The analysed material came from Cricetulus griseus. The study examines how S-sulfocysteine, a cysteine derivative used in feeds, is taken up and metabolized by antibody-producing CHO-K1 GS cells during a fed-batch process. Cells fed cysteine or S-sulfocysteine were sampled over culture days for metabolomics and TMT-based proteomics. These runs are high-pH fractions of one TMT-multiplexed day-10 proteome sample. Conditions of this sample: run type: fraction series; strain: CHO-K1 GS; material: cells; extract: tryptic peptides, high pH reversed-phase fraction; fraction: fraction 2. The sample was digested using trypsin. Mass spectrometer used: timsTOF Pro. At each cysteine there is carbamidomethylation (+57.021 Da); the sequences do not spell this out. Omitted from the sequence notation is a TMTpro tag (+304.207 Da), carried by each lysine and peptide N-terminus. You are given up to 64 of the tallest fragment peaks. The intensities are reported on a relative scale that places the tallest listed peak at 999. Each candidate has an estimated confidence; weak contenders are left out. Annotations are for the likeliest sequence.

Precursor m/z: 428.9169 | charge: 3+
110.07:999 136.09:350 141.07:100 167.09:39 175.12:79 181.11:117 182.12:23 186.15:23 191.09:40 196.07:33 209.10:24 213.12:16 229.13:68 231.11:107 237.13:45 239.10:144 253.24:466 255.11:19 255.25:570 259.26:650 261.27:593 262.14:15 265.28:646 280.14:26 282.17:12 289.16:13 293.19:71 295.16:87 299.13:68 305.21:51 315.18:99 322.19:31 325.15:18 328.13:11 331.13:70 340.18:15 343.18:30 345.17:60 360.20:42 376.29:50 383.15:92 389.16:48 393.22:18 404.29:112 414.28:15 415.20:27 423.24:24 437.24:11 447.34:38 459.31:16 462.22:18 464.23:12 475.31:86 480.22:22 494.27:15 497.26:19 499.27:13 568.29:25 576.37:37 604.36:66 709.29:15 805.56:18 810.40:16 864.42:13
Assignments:
175.12 y1
289.16 y2
360.20 y3
497.26 y4
568.29 y5
404.29 b1
475.31 b2
604.36 b3
343.18 y3-NH3
480.22 y4-NH3
864.42 y8-NH3
376.29 a1
576.37 a3
423.24 parent-NH3^3
280.14 internal-AHA
322.19 internal-LAH
110.07 imm(H)
Interpretation: VAELAHANR
Confidence: 0.99
Intensity explained: 25%
Cleavages seen: 8 of 8
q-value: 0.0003
Order not fixed by the main ion series: none